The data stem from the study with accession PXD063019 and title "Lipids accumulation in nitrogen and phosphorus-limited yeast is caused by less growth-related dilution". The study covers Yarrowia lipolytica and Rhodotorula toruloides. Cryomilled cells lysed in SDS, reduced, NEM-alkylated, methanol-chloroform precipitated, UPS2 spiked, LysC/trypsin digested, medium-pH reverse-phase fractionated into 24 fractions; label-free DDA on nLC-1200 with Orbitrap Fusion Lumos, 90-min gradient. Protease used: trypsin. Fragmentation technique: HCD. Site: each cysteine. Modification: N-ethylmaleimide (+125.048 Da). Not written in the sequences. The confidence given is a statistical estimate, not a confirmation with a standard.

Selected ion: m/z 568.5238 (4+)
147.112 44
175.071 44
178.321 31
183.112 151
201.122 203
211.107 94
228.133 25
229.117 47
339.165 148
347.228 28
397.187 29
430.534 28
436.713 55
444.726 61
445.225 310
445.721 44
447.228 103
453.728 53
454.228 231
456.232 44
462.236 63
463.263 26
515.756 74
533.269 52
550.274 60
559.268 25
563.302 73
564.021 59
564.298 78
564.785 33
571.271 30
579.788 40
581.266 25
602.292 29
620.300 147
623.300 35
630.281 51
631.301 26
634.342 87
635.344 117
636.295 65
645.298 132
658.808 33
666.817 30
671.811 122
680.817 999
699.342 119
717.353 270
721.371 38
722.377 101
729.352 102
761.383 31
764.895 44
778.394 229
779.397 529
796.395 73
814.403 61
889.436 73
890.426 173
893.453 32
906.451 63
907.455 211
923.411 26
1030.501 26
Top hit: DSQGAEHVVHTQAPPPSASNNK
Match probability: 0.90
Monoisotopic mass: 2270.0676 Da
Intensity explained: 41%
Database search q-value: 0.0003
Observed mass: 2270.066 Da
Peak annotations: y1 (147.112), a2 (175.071), b12(3+) (430.534), y9-18(2+) (447.228), y9(2+) (456.232), y4 (462.236), y5 (533.269), precursor-18(4+) (564.021), b11(2+) (581.266), y6-18 (602.292), y6 (620.300), b12-18(2+) (636.295), b12(2+) (645.298), b13-18(2+) (671.811), b13(2+) (680.817), y7-18 (699.342), y7 (717.353), b14(2+) (729.352), y15-18(2+) (764.895), y8-18 (796.395), y8 (814.403), y9-18 (893.453), b9 (923.411)